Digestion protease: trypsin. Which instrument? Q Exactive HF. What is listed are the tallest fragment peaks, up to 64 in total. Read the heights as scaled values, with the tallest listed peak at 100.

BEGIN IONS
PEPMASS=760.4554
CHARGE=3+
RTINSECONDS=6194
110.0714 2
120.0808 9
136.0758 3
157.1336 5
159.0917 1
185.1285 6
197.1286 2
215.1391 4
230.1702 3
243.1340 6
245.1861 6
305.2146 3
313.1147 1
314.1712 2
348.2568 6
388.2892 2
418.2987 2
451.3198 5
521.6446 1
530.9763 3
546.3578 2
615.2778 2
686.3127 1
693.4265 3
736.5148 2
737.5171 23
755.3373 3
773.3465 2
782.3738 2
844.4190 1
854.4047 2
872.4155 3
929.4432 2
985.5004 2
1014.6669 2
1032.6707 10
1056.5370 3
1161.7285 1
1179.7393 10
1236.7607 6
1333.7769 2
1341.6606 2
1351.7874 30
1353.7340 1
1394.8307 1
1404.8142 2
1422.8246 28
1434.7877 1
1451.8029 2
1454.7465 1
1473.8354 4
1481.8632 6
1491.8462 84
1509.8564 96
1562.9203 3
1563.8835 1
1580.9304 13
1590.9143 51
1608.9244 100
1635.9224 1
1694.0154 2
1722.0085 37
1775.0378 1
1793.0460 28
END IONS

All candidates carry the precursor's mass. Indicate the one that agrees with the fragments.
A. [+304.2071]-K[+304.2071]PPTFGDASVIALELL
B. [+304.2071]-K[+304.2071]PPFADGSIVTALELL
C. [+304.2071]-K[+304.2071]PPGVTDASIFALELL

Which one? A, [+304.2071]-K[+304.2071]PPTFGDASVIALELL. Matched b and y ion counts: 11 for A, 4 for B and 4 for C.

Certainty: near certain
Fragment assignments: imm. F = 120.0808; internal-IA-CO = 157.1336; internal-IA = 185.1285; internal-LE-CO = 215.1391; internal-LE = 243.1340; y2 = 245.1861; intact tag = 305.2146; internal-ALE = 314.1712; internal-PPTFGD = 615.2778; b1 = 737.5171; b4-H2O = 1014.6669; b4 = 1032.6707; b5-H2O = 1161.7285; b5 = 1179.7393; b6 = 1236.7607; b7-H2O = 1333.7769; b7 = 1351.7874; a8 = 1394.8307; b8-H2O = 1404.8142; b8 = 1422.8246; a9 = 1481.8632; b9-H2O = 1491.8462; b9 = 1509.8564; a10 = 1580.9304; b10-H2O = 1590.9143; b10 = 1608.9244; a11 = 1694.0154; b11 = 1722.0085; b12-H2O = 1775.0378; b12 = 1793.0460